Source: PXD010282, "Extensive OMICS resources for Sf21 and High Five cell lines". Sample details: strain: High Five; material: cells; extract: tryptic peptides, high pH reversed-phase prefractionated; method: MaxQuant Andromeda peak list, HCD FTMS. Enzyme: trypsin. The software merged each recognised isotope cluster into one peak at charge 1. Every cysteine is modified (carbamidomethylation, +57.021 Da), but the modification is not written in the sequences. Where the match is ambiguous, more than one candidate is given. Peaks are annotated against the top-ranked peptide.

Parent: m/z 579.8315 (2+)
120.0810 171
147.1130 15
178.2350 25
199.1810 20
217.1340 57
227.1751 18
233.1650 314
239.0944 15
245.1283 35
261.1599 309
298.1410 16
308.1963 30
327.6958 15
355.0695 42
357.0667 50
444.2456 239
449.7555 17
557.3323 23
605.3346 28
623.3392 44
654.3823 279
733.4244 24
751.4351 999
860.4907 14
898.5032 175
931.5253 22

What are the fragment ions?
147.1130 is y1, 444.2456 is y4, 557.3323 is y5, 654.3823 is y6, 327.6958 is y6 2+, 751.4351 is y7, 898.5032 is y8, 449.7555 is y8 2+, 261.1599 is b2, 733.4244 is y7-H2O, 233.1650 is a2, 217.1340 is internal FP-CO, 245.1283 is internal FP, 298.1410 is internal PAE, 308.1963 is internal PPL, 120.0810 is imm F

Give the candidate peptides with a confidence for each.
LFFPPLPAEK
Chance of being right: 99%
Also possible: none

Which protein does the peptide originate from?
Peroxisomal N(1)-acetyl-spermine/spermidine oxidase-like (LOC113493827, A0A7E5VH54, Trichoplusia ni), residues 266 to 275.

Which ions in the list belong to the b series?
b2.

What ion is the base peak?
Assignment for m/z 751.4351: y7, i.e. the last 7 residues (PPLPAEK), charge 1+.